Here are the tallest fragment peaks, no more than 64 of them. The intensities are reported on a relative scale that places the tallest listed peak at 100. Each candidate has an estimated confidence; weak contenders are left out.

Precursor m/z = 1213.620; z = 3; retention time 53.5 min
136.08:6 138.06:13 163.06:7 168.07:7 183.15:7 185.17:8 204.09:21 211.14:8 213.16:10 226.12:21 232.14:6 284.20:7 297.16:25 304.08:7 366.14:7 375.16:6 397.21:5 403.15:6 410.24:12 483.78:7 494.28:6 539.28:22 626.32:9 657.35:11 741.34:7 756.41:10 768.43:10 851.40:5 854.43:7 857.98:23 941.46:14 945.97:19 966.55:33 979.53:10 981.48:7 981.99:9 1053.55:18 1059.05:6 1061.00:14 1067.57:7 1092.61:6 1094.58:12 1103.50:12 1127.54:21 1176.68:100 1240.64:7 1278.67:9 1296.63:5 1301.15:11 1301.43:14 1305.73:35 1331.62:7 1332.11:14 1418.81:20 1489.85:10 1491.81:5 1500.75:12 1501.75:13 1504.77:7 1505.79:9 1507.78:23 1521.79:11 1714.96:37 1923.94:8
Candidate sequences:
  LALYNQHNPGASAAPC[+57.0215]C[+57.0215]VPQALEPLPIVYYVGR	90%
Modified residues: carbamidomethylation on C16 and carbamidomethylation on C17; Calculated mass: 3637.8174 Da; Backbone bonds with an ion: 9 of 32; Protein match: Transforming growth factor beta-1 proprotein (TGFB1, P01137); Position in protein: 340-372; Taxon: Homo sapiens; Measured neutral mass: 3637.838 Da
Annotation:
136.08: imm. Y
226.12: internal-PGA
232.14: y2
297.16: internal-PQA
410.24: internal-PQAL
483.78: y8²⁺
494.28: y4
539.28: internal-PQALE
756.41: y6
857.98: y15²⁺
966.55: y8
1176.68: y10
1305.73: y11
1418.81: y12
1489.85: y13
1714.96: y15

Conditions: The sample comes from Homo sapiens. Fragmented by HCD.